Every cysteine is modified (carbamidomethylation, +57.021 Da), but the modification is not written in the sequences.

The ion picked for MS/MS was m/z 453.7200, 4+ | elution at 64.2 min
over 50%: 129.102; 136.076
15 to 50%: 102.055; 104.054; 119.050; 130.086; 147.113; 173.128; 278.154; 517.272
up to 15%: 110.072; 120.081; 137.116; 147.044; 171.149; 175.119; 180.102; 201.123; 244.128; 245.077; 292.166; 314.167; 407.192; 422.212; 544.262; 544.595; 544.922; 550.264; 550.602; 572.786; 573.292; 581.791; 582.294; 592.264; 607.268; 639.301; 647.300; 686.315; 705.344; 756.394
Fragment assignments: 147.113: y1 +K, 278.154: y2 +M, 517.272: y8²⁺, 581.791: y9²⁺ +E, 639.301: y10²⁺ +D, 550.264: y13³⁺ +KDQ, 292.166: b2 +YK, 407.192: b3 +D, 129.102: y1-H2O, 130.086: y1-NH3, 572.786: y9-H2O²⁺, 244.128: internal KD, 245.077: internal DE, 102.055: imm E, 104.054: imm M, 136.076: imm Y, 573.292: y9-H2O²⁺+i, 582.294: y9²⁺+i
Putative peptide: YKDQDEEDRELIMK (high, 99%)
Mods: none
Molecular formula: C76H122N20O29S
Matched intensity: 63%
Bond coverage: 8 of 13
Species: Homo sapiens

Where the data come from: Organism(s): Homo sapiens. Conditions of this sample: material: prostate tissue, formalin-fixed paraffin-embedded; method: Super-SILAC spike-in standard, SAX fractionation, Q Exactive; extract: whole cell protein extract, FASP digest. Enzyme: trypsin. Precursor fragmentation: HCD.